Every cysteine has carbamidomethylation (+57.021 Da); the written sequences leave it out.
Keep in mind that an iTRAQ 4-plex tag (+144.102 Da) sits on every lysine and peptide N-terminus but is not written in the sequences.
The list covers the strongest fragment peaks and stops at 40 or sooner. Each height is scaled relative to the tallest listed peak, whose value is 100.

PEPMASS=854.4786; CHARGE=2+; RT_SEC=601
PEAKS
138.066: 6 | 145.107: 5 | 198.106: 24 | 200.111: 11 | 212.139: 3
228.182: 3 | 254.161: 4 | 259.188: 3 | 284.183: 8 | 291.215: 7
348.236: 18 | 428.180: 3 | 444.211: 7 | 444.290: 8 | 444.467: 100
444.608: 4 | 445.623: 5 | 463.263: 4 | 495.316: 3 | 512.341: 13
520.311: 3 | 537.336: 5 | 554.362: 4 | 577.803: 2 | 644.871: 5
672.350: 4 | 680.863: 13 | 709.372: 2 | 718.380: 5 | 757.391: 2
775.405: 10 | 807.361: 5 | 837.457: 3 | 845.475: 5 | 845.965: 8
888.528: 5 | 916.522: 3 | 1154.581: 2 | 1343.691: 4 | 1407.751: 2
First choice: RPRPPNAPSQDGK
Assignment confidence: 99%
Other possibilities: nothing close
Theoretical neutral mass: 1706.9420 Da | Error: +0.4 ppm | Backbone bonds with an ion: 6 of 12 | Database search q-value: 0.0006 | Protein's organism: Homo sapiens | Order not shown by the fragments: P2-R3, P4-A7, P8-Q10
Annotated peaks:
m/z 291.215: y1
m/z 348.236: y2
m/z 463.263: y3
m/z 775.405: y6
m/z 1154.581: y10
m/z 577.803: y10^2
m/z 1407.751: y12
m/z 554.362: b3
m/z 680.863: b11^2
m/z 709.372: b12^2
m/z 757.391: y6-H2O
m/z 537.336: b3-NH3
m/z 916.522: b7-NH3
m/z 1343.691: b11-NH3
m/z 672.350: b11-NH3^2
m/z 845.475: precursor-H2O^2
m/z 845.965: precursor-NH3^2
m/z 428.180: int. PSQD
m/z 145.107: intact tag

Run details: Taxon: Homo sapiens. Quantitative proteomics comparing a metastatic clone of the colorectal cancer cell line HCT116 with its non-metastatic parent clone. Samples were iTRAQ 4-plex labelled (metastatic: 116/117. Proteins were subjected to digestion with trypsin. What were the spectra measured on? LTQ Orbitrap Velos.